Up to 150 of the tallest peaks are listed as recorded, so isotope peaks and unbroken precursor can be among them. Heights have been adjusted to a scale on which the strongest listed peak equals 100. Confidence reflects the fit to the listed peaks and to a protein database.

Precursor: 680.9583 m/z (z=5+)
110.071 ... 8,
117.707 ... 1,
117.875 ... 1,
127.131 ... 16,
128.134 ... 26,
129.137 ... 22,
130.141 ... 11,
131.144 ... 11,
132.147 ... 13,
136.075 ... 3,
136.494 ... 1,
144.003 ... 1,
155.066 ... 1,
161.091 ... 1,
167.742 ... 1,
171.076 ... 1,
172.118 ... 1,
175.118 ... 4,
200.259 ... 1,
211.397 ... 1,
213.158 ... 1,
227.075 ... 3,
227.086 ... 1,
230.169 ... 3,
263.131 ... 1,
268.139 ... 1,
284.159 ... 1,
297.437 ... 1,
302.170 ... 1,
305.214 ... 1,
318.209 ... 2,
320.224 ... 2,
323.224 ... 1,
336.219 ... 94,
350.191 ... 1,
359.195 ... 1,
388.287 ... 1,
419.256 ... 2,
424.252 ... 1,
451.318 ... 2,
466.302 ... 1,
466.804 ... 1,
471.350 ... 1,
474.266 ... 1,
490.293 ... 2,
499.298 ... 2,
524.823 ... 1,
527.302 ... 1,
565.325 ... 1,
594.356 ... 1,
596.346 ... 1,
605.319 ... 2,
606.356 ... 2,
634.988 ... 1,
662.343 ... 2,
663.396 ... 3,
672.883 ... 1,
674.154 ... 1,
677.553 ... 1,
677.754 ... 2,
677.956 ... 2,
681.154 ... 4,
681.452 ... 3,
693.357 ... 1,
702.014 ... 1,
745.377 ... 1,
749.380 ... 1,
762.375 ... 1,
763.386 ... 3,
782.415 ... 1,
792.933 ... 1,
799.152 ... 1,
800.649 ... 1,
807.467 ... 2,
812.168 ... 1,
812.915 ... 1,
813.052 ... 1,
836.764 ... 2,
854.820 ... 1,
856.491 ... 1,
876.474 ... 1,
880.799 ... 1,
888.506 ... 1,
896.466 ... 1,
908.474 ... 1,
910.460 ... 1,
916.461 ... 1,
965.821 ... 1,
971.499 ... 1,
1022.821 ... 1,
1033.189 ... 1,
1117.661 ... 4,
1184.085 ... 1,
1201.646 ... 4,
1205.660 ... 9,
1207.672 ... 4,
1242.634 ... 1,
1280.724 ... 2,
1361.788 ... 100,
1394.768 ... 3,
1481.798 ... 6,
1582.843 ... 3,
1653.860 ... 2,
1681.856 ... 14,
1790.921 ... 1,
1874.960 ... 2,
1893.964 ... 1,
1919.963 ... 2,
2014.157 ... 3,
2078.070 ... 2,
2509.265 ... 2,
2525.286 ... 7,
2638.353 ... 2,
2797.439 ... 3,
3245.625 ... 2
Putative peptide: (tmtpro)-NADGTIYQRPFGGHTSNYGEK(tmtpro)PVQR [high]
Mods: a TMTpro tag on the N-terminus and a TMTpro tag on K21; Formula: C137[13C]14H232N40[15N]4O45; Calculated monoisotopic mass: 3399.7569 Da; Explained intensity: 39%; Cleavages seen: 17 of 24; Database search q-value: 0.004; Measured neutral mass: 3399.755 Da; Order not shown by the fragments: Y7-R9, P10-G12, G19-E20, P22-Q24
Ion assignments: 110.071: imm. H; 127.131: tag reporter; 128.134: tag reporter; 129.137: tag reporter; 130.141: tag reporter; 131.144: tag reporter; 132.147: tag reporter; 136.075: imm. Y; 175.118: y1; 305.214: cleaved tag; 419.256: b1; 466.302: y5²⁺; 490.293: b2; 499.298: y4; 605.319: b3; 662.343: b4; 677.553: p-NH3⁵⁺; 677.754: p-NH3⁵⁺ M+1; 677.956: p-NH3⁵⁺ M+2; 693.357: y16³⁺; 745.377: b5-H2O; 763.386: b5; 812.915: b12²⁺; 876.474: b6; 908.474: y14-H2O²⁺; 1117.661: y7; 1280.724: y8; 1394.768: y9; 1481.798: y10; 1582.843: y11; 1653.860: a13; 1681.856: b13; 1919.963: b15; 2078.070: y16; 2525.286: y19; 2638.353: y20

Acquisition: The peptides result from digestion with trypsin. Analysis was carried out on Orbitrap Exploris 480. Processing: isotope clusters collapsed and converted to charge 1; other peaks left as measured.